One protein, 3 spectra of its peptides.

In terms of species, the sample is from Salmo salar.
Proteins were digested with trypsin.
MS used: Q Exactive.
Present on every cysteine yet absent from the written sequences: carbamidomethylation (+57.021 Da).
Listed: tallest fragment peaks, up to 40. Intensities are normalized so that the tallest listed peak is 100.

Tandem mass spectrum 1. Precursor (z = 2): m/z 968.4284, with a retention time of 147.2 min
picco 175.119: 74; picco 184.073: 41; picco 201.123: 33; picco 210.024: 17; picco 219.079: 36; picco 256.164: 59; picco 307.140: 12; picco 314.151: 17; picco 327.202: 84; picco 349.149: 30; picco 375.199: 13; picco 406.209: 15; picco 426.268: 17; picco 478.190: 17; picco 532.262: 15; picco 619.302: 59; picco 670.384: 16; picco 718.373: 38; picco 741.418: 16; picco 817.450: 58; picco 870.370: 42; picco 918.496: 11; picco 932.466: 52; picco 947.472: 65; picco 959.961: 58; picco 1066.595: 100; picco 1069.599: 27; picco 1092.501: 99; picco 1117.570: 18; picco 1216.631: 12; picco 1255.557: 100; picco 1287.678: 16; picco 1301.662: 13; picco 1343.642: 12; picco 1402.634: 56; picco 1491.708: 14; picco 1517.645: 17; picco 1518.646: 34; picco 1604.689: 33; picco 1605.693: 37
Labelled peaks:
175.119	y1
532.262	y4
619.302	y5
718.373	y6
817.450	y7
932.466	y8
1092.501	y9
1255.557	y10
1402.634	y11
1517.645	y12
1604.689	y13
219.079	b2
314.151	b3-H2O
201.123	int SI
1605.693	y13 isotope
Best candidate: MSISDFYCDVVSELDR, probability 99%

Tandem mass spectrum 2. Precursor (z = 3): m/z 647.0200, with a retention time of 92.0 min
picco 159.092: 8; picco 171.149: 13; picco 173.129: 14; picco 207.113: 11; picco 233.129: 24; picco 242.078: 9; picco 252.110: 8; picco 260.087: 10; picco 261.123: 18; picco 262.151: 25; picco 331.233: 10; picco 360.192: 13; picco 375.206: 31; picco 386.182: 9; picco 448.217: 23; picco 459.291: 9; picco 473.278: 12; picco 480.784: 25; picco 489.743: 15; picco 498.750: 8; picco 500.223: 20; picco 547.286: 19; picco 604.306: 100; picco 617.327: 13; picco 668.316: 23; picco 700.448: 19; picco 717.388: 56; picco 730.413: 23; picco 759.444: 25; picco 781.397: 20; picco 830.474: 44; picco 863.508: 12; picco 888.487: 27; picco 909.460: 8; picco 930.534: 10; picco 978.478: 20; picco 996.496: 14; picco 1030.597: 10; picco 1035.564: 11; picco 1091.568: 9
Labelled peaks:
262.151	y2
448.217	y4
547.286	y5
604.306	y6
717.388	y7
830.474	y8
1030.597	y10
386.182	b3
500.223	b4
668.316	b6
781.397	b7
909.460	b8
996.496	b9
498.750	b9++
978.478	b9-H2O
489.743	b9-H2O++
1091.568	b10-H2O
252.110	int HN
Best candidate: TFHNPAIQSIILGVGESR, probability 99%

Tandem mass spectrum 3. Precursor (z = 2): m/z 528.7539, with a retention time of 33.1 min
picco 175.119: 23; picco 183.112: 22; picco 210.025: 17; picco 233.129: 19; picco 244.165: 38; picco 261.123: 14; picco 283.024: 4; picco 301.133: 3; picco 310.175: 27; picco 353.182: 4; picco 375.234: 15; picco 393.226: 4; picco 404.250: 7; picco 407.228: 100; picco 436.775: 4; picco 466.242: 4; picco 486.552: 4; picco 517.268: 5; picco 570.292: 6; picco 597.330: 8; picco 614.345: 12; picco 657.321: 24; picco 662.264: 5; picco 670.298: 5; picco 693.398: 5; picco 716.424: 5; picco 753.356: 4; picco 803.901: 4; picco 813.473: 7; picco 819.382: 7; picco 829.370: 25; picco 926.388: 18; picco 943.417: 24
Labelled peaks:
310.175	y2
407.228	y3
570.292	y4
657.321	y5
829.370	y7
943.417	y8
926.388	y8-NH3
233.129	int YP-CO
261.123	int YP
Best candidate: INGDSYPYK, probability 99%

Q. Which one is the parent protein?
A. Uncharacterized protein (LOC106570873, A0ABM3CXL7).